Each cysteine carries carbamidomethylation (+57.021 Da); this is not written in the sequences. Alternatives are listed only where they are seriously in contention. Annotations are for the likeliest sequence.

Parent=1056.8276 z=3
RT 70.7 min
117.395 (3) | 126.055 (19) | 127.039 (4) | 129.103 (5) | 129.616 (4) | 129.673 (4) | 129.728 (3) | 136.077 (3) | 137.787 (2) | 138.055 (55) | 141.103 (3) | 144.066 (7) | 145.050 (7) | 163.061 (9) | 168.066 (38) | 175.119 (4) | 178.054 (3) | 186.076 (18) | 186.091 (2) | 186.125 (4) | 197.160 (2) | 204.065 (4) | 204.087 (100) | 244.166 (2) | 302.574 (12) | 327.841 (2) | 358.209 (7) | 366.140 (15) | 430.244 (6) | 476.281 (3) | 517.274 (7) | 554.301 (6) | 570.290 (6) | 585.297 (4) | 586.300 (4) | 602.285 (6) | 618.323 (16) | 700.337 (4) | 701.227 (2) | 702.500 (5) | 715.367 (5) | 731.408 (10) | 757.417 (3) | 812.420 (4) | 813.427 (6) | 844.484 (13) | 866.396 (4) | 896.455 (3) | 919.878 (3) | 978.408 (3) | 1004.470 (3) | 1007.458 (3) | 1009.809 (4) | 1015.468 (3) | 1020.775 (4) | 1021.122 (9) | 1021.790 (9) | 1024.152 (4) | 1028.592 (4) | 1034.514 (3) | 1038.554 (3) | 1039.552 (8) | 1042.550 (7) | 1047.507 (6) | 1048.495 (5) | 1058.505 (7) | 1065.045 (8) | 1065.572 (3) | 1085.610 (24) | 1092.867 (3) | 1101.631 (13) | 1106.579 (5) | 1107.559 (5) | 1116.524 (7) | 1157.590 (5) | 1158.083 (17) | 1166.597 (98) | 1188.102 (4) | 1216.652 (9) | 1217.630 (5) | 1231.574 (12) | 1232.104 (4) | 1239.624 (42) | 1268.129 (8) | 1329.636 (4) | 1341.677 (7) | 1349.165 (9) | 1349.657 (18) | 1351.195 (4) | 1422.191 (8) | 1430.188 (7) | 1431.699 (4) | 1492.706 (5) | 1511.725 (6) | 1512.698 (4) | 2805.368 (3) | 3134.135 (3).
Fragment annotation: 175.119 = y1 +R | 430.244 = y4 +PTG | 517.274 = y5 +S | 618.323 = y6 +T | 731.408 = y7 +I | 844.484 = y8 +L | 1101.631 = y11 +GSI | 1216.652 = y12 +D | 136.077 = b2(2+) +NR | 138.055 = ox HexNAc fragment | 144.066 = ox HexNAc fragment | 168.066 = ox HexNAc-2H2O | 186.076 = ox HexNAc-H2O | 204.087 = ox HexNAc | 366.140 = ox HexHexNAc | 1065.045 = Y0(2+) | 1166.597 = Y1(2+) | 1239.624 = Y1+Fuc(2+) | 1268.129 = Y2(2+) | 1349.165 = Y3(2+) | 1430.188 = Y4(2+) | 1349.657 = Y3(2+) 13C
Suggested sequence: NRN(HexNAc2Hex3Fuc1)ISVNDDGSILITSPTGR with an M+1 precursor
Est. probability: 0.90
Modified residues: an N-glycan of composition HexNAc2Hex3Fuc1 on N3
Chemical formula: C127H215N31O62
Share of listed intensity explained: 56%
Bonds covered: 9 of 19
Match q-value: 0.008
Neutral mass: 3167.461 Da (M+1 peak)

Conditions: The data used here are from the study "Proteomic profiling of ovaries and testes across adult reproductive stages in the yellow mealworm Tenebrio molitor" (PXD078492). Species: Tenebrio molitor. The study profiles the proteomes of adult yellow mealworm gonads to follow reproductive ageing. Ovaries and testes were taken from one eclosion cohort at 1, 20 and 50 days after eclosion: newly emerged adults, peak oviposition and post-peak. Gonad proteins digested to peptides; EASY-nLC 1200 with C18 trap and 15 cm analytical column, 120-min gradient, Q Exactive HF, data-dependent acquisition. Recorded for this sample: material: ovary; time: 1 days post-eclosion. The enzyme used for digestion was trypsin. Which instrument and fragmentation? Q Exactive HF and HCD.